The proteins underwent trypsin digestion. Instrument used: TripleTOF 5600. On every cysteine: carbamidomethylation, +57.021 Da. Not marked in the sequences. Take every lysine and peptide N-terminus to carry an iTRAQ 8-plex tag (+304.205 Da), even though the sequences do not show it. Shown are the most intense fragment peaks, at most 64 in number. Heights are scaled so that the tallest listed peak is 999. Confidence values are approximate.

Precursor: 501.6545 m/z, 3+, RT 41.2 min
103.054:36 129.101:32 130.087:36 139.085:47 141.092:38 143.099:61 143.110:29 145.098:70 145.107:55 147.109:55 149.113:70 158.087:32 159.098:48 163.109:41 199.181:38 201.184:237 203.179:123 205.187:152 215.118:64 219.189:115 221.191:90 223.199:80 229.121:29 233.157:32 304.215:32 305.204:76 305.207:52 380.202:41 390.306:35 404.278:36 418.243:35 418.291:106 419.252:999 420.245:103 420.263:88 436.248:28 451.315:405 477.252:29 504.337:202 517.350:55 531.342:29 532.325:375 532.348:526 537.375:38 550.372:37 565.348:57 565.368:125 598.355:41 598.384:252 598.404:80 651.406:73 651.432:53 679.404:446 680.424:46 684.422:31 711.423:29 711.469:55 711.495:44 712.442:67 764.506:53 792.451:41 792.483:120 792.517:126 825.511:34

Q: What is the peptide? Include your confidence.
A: NIFLLFK (confidence 99%)

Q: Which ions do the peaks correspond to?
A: 451.315 -> y1, 598.384 -> y2, 711.469 -> y3, 419.252 -> b1, 679.404 -> b3, 792.483 -> b4, 504.337 -> a2, 651.406 -> a3

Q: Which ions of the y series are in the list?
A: y1, y2 and y3.